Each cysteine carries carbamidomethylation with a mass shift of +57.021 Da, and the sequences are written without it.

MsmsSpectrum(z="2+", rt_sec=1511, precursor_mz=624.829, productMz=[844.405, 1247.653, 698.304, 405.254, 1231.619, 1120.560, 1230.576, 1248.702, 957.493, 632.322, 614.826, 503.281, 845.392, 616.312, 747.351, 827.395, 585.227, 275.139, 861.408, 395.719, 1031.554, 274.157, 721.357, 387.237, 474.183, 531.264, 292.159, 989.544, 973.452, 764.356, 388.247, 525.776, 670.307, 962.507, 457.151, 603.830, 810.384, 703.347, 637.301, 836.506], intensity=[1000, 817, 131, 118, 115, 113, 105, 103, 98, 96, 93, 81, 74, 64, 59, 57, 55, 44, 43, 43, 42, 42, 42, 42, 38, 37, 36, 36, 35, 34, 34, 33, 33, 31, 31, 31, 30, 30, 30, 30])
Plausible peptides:
#1 KYIPDEDQLK - secure, 99%
PTMs: none
Calculated mass: 1247.6398 Da
Cleavages seen: 7 of 9
Protein: Thioredoxin family protein (D1632_16630, A0A3M7L880)
Location: 50-59
Species: Chryseobacterium nematophagum
Fragment ions: 844.405 = y7, 698.304 = int. PDEDQL, 405.254 = b3, 1120.560 = y9, 957.493 = y8, 632.322 = y5, 503.281 = y4, 616.312 = p-NH3^2, 747.351 = y6, 275.139 = b2-NH3, 861.408 = b7, 274.157 = b2-H2O, 387.237 = b3-H2O

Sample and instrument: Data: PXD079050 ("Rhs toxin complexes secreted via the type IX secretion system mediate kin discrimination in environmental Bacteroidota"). Sample from Chryseobacterium nematophagum. Proteins were proteolysed with trypsin. Instrument used: timsTOF HT.